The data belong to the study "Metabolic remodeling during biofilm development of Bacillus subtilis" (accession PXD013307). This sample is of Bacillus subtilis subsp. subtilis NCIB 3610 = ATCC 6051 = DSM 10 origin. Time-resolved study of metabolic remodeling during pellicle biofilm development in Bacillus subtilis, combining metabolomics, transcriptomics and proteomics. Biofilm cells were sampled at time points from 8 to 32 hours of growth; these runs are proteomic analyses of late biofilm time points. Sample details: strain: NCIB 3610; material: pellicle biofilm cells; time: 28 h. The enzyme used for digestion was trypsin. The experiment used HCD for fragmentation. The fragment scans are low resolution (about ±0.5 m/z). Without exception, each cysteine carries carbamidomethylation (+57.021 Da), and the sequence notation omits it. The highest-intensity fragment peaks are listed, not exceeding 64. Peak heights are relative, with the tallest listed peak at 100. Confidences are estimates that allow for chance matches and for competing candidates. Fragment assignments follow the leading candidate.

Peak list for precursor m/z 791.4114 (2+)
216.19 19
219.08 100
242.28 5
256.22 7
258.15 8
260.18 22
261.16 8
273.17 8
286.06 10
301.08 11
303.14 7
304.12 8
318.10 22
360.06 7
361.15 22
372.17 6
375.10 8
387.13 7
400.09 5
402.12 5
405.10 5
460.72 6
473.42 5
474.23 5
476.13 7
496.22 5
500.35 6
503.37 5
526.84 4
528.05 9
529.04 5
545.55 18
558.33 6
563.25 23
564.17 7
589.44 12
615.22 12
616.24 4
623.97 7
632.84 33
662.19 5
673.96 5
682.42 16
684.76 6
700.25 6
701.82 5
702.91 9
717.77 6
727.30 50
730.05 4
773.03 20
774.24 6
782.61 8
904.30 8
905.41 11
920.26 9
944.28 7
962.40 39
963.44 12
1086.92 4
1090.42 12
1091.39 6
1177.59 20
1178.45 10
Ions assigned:
b2: 219.08
y9: 962.40
y12++: 632.84
y5: 563.25
b3: 318.10
y2: 260.18
y3: 361.15
y11: 1177.59
y13++: 682.42
y11++: 589.44
y10: 1090.42
y9 isotope: 963.44
y8: 905.41
b3-NH3: 301.08
y11 isotope: 1178.45
b9: 920.26
precursor-H2O++: 782.61
b4-H2O: 387.13
y5 isotope: 564.17
y4: 476.13
y10 isotope: 1091.39
y14++: 717.77
b4: 405.10
Call: FAVSSKGDQVSDTLK, 0.99
Mods: none; Calculated monoisotopic mass: 1580.8046 Da; Protein match: NAD kinase 1 (ppnKA, O31612); Residues: 3-17; Taxon: Bacillus subtilis; Residues whose order the peaks leave open: D8-Q9, L14-K15